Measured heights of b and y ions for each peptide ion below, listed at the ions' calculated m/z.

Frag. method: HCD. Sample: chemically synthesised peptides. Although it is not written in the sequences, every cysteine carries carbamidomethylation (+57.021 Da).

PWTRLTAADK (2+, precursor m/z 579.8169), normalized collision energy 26
(147.113, 75) <y1>
(262.140, 50) <y2>
(506.764, 50) <b9(2+)>
(875.495, 25) <y8>
(897.494, 50) <b8>
(1012.521, 100) <b9>

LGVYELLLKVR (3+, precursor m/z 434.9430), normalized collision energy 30
(171.113, 22) <b2>
(175.119, 15) <y1>
(270.181, 4) <b3>
(274.187, 17) <y2>
(314.729, 4) <y5(2+)>
(371.271, 25) <y6(2+)>
(402.282, 36) <y3>
(435.792, 25) <y7(2+)>
(515.366, 57) <y4>
(517.324, 100) <y8(2+)>
(562.287, 4) <b5>
(566.858, 16) <y9(2+)>
(595.369, 84) <y10(2+)>
(628.450, 73) <y5>
(675.371, 6) <b6>
(741.535, 61) <y6>
(870.577, 57) <y7>
(1033.641, 31) <y8>

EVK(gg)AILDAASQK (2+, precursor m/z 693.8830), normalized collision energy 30
(147.113, 8) <y1>
(229.118, 6) <b2>
(275.171, 5) <y2>
(362.203, 24) <y3>
(433.241, 9) <y4>
(471.256, 27) <b3>
(504.278, 22) <y5>
(542.293, 5) <b4>
(579.828, 56) <y10(2+)>
(619.305, 33) <y6>
(629.362, 7) <y11(2+)>
(655.377, 6) <b5>
(732.389, 75) <y7>
(768.461, 3) <b6>
(845.473, 61) <y8>
(916.510, 100) <y9>
(1158.648, 16) <y10>

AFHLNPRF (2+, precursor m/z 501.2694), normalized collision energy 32
(166.086, 11) <y1>
(219.113, 4) <b2>
(356.172, 41) <b3>
(392.217, 100) <y6(2+)>
(418.730, 3) <b7(2+)>
(419.240, 23) <y3>
(465.751, 14) <y7(2+)>
(469.256, 4) <b4>
(533.283, 56) <y4>
(583.299, 4) <b5>
(646.367, 93) <y5>
(783.426, 41) <y6>

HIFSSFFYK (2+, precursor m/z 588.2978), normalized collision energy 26
(251.150, 49) <b2>
(310.176, 12) <y2>
(398.219, 3) <b3>
(457.245, 5) <y3>
(572.283, 2) <b5>
(604.313, 2) <y4>
(691.345, 3) <y5>
(719.351, 8) <b6>
(778.377, 9) <y6>
(866.420, 15) <b7>
(925.445, 100) <y7>
(1029.483, 6) <b8>
(1038.530, 27) <y8>

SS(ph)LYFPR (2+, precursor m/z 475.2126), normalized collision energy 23
(175.119, 3) <y1>
(255.038, 11) <b2>
(272.172, 32) <y2>
(291.655, 5) <y4(2+)>
(348.197, 5) <y5(2+)>
(368.122, 5) <b3>
(419.240, 77) <y3>
(531.185, 5) <b4>
(582.303, 100) <y4>
(695.388, 17) <y5>

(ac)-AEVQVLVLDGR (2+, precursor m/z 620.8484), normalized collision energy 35
(175.119, 17) <y1>
(232.140, 91) <y2>
(243.098, 97) <b2>
(342.166, 78) <b3>
(347.167, 26) <y3>
(460.251, 41) <y4>
(470.225, 30) <b4>
(559.320, 54) <y5>
(569.293, 30) <b5>
(672.404, 100) <y6>
(682.377, 5) <b6>
(771.472, 74) <y7>
(781.445, 7) <b7>
(899.531, 64) <y8>
(998.599, 10) <y9>

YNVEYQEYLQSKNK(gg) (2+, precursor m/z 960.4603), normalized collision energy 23
(261.156, 42) <y1>
(278.114, 83) <b2>
(375.199, 53) <y2>
(377.182, 44) <b3>
(503.294, 35) <y3>
(506.225, 57) <b4>
(590.326, 100) <y4>
(669.288, 32) <b5>
(707.852, 11) <y10(2+)>
(718.384, 77) <y5>
(772.373, 26) <y11(2+)>
(797.346, 25) <b6>
(821.907, 70) <y12(2+)>
(830.386, 6) <b13(2+)>
(831.468, 64) <y6>
(878.929, 13) <y13(2+)>
(926.389, 39) <b7>
(994.532, 70) <y7>
(1089.452, 40) <b8>
(1123.574, 69) <y8>
(1202.536, 34) <b9>
(1251.633, 70) <y9>
(1330.595, 31) <b10>
(1414.696, 63) <y10>
(1417.627, 10) <b11>
(1543.739, 34) <y11>
(1545.722, 14) <b12>
(1642.807, 8) <y12>
(1659.765, 13) <b13>

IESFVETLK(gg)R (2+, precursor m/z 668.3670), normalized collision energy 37
(175.119, 27) <y1>
(243.134, 54) <b2>
(330.166, 22) <b3>
(417.257, 12) <y2>
(477.234, 3) <b4>
(530.341, 14) <y3>
(576.303, 2) <b5>
(631.389, 55) <y4>
(760.431, 100) <y5>
(859.500, 74) <y6>
(1006.568, 27) <y7>
(1093.600, 82) <y8>
(1222.643, 18) <y9>